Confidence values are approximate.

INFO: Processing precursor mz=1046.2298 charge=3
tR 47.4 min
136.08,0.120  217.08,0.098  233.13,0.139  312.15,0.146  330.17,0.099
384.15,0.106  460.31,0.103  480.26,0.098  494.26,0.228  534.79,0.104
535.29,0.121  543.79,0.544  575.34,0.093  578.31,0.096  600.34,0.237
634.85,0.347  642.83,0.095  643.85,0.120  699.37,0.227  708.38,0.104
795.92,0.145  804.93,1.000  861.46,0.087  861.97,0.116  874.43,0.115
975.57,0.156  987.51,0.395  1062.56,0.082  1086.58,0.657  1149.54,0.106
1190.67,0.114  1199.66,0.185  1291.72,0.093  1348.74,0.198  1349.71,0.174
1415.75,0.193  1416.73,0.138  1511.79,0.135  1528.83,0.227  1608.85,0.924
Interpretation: ISQSDKNTLVISEIPYGTNTSSLIDSILK
Posterior probability: 0.99
Mass error: +4.0 ppm | Share of listed intensity explained: 88% | Bonds covered: 15 of 28 | From protein: DNA topoisomerase (ATP-hydrolyzing) (Celly_2984, F0RCR9) | Residues: 238-266 | Taxon: Cellulophaga lytica | Precursor neutral mass: 3135.668 Da | Residues whose order the peaks leave open: I1-K6, N7-T8, N19-T20, S21-I24, S26-K29
Peaks accounted for: 136.08 = immonium Y; 217.08 = internal-SE; 312.15 = b(3)-NH3; 330.17 = b(6)^2+; 460.31 = y(4); 494.26 = b(9)^2+; 534.79 = b(10)-H2O^2+; 535.29 = b(10)-NH3^2+; 543.79 = b(10)^2+; 575.34 = y(5); 600.34 = b(11)^2+; 634.85 = b(12)-H2O^2+; 643.85 = b(12)^2+; 699.37 = b(13)-H2O^2+; 708.38 = b(13)^2+; 795.92 = y(15)-H2O^2+; 804.93 = y(15)^2+; 861.46 = y(16)^2+; 861.97 = y(16)^2+ M+1; 874.43 = b(8); 975.57 = y(9); 987.51 = b(9); 1086.58 = b(10); 1190.67 = y(11); 1199.66 = b(11); 1291.72 = y(12); 1348.74 = y(13); 1415.75 = b(13); 1511.79 = y(14); 1528.83 = b(14); 1608.85 = y(15)

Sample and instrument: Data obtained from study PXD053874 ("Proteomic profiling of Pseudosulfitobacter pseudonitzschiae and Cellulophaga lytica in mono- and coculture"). Species listed for the study: Cellulophaga lytica and Pseudosulfitobacter pseudonitzschiae. Recorded for this sample: material: cells from agar colonies; medium: RMAR agar (1.2% agar). enzyme=trypsin. Mass spectrometer Orbitrap Exploris 480, fragmentation HCD.